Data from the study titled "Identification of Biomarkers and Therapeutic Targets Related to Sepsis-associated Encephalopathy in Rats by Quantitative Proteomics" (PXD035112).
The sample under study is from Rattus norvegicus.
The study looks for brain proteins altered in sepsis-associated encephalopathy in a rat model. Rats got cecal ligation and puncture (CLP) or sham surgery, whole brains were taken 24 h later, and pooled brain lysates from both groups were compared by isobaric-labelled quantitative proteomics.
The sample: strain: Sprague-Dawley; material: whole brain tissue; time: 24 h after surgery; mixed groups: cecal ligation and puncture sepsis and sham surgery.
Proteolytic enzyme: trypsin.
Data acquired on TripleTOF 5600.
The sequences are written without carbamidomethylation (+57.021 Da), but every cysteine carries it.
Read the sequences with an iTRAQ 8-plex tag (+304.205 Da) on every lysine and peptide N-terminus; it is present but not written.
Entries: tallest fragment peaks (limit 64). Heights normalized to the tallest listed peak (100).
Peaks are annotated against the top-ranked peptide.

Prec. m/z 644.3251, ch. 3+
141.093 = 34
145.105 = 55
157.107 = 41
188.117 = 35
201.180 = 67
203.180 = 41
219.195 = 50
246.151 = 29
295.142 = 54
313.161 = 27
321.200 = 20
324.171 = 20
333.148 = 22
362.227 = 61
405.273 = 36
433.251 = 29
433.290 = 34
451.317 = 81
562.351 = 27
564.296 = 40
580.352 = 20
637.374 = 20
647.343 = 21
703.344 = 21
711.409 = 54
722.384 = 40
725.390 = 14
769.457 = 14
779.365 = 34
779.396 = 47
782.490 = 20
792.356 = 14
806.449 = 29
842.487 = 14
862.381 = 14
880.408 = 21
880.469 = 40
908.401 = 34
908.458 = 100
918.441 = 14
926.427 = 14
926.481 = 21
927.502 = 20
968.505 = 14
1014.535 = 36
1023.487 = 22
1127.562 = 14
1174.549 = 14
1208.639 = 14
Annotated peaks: 451.32: y1+, 580.35: y2+, 711.41: y3+, 926.48: y5+, 362.23: b1+, 722.38: b5+, 779.40: b6+, 908.46: b7+, 562.35: y2-H2O+, 647.34: b4-H2O+, 405.27: a2+
Sequences that fit:
#1 GAMTGGEPSQMEK (0.99)
Molecular formula: C66[13C]14H135N21[15N]2O27S2; Monoisotopic mass: 1929.9750 Da; Intensity explained: 33%; From protein: MAP7 domain-containing protein 2 (Map7d2, D4A4L4); Neutral mass: 1929.953 Da; Order not shown by the fragments: A2-G5, S9-Q10